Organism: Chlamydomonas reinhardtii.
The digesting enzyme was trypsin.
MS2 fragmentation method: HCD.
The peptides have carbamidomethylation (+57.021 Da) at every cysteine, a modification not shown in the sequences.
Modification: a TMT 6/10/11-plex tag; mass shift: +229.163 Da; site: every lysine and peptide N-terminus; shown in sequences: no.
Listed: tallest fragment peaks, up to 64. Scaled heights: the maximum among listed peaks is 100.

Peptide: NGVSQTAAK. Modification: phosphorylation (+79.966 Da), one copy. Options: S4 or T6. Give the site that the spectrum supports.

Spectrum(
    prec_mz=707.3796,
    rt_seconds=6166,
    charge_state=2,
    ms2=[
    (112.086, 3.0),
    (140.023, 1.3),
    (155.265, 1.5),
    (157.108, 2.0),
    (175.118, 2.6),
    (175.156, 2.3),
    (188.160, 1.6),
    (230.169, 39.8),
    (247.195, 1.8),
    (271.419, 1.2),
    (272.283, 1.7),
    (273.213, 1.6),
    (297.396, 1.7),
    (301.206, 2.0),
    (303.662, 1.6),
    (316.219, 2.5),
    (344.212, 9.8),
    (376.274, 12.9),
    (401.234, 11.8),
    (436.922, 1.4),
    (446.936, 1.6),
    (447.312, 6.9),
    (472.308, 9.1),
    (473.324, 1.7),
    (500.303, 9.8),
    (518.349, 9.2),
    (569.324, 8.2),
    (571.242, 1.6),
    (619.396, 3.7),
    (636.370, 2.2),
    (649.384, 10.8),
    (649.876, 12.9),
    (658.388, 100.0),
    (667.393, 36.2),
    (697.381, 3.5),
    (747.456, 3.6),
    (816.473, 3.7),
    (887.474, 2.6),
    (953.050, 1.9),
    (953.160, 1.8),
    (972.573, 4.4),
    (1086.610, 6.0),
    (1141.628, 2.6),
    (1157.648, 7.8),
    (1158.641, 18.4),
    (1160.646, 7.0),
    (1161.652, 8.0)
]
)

The modification resides on S4; written in full, NGVS(+79.97)QTAAK. The evidence from y4 at 619.396 and y5 at 747.456 fits S4 and not T6.

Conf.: confident, 99%
What each peak is: 230.169: whole tag | 316.219: a1 | 344.212: b1 | 376.274: y1 | 401.234: b2 | 447.312: y2 | 472.308: a3 | 500.303: b3 | 518.349: y3 | 569.324: b4-H3PO4 | 619.396: y4 | 658.388: p-H3PO4++ | 697.381: b5-H3PO4 | 747.456: y5 | 816.473: y6-H3PO4 | 972.573: y8-H3PO4